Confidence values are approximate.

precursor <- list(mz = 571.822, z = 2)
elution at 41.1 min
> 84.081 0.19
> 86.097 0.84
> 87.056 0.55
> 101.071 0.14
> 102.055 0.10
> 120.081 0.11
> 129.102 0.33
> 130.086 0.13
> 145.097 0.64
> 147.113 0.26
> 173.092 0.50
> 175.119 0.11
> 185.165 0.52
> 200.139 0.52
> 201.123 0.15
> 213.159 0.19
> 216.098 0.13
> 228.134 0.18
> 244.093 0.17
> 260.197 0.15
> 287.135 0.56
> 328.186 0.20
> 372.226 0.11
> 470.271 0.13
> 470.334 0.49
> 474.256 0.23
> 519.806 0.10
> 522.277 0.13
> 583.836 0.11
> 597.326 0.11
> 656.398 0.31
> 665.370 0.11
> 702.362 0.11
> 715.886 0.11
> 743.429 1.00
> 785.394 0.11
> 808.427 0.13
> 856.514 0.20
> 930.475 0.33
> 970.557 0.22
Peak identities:
* 147.113 = y1
* 260.197 = y2
* 470.334 = y4
* 656.398 = y6
* 743.429 = y7
* 856.514 = y8
* 970.557 = y9
* 173.092 = b2
* 287.135 = b3
* 129.102 = y1-H2O
* 130.086 = y1-NH3
* 145.097 = a2
* 200.139 = internal NI-CO
* 201.123 = internal IS
* 228.134 = internal NI
* 84.081 = imm(K-NH3)
* 86.097 = imm(L/I)
* 87.056 = imm(N)
* 102.055 = imm(E)
Potential peptides:
* TANISGEPLLK	almost certain
Modifications: none
Theoretical neutral mass: 1141.6343 Da
Explained intensity: 68%
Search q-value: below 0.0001
Source protein: Ribose ABC transporter ATP-binding protein / fructose ABC transporter ATP-binding protein / mannose ABC transporter ATP-binding protein (Pden_0503, A1AZC1)
Location: 2-12
Organism: Paracoccus denitrificans
Measured neutral mass: 1141.629 Da
Order not shown by the fragments: T1-A2, G6-E7, P8-L9

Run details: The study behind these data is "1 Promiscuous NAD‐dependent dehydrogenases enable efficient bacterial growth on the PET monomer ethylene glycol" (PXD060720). Sample from Paracoccus denitrificans SD1. The sample: material: cells. Digestion enzyme: trypsin. How were the spectra acquired? On Orbitrap Exploris 480, using HCD.